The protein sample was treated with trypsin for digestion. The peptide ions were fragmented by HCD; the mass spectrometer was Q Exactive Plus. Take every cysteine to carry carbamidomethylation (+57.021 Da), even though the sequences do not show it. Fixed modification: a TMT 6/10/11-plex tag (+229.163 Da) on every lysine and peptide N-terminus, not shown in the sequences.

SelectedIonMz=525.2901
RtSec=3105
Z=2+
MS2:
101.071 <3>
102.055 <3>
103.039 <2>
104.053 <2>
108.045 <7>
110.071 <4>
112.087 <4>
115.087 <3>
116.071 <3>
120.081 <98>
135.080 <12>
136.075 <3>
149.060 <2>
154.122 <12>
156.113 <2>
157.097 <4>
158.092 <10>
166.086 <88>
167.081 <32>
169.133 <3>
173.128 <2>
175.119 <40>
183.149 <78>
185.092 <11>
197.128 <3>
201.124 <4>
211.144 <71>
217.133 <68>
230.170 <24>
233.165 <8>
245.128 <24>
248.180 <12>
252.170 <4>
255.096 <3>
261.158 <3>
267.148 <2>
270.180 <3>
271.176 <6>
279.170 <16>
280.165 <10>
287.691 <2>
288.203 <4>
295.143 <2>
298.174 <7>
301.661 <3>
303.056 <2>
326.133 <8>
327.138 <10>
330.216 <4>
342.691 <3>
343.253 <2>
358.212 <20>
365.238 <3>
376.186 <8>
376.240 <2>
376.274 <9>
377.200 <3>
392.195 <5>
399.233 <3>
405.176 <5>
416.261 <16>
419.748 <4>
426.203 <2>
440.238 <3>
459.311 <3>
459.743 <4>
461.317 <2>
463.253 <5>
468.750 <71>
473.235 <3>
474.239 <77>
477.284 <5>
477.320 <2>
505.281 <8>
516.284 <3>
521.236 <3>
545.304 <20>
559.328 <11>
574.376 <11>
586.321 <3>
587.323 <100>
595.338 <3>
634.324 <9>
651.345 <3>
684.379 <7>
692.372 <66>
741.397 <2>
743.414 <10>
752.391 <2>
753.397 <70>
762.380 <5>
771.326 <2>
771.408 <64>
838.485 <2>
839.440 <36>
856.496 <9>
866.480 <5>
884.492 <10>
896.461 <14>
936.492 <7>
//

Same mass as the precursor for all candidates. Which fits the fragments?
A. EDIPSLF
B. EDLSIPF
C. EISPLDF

A: EDIPSLF. A count of matched b and y ions gives 8 for A, 5 for B and 3 for C.

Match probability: 0.90
Peak assignments:
mz,ion
587.32,b3+
120.08,imm. F
166.09,y1+
474.24,b2+
753.40,b5-H2O+
771.41,b5+
230.17,whole tag
279.17,y2+
559.33,a3+
743.41,a5+
280.17,int. IPS-H2O
884.49,b6+
856.50,a6+
298.17,int. IPS
684.38,b4+
866.48,b6-H2O+
463.25,y4+
261.16,y2-H2O+
516.28,parent-H2O++
102.06,imm. E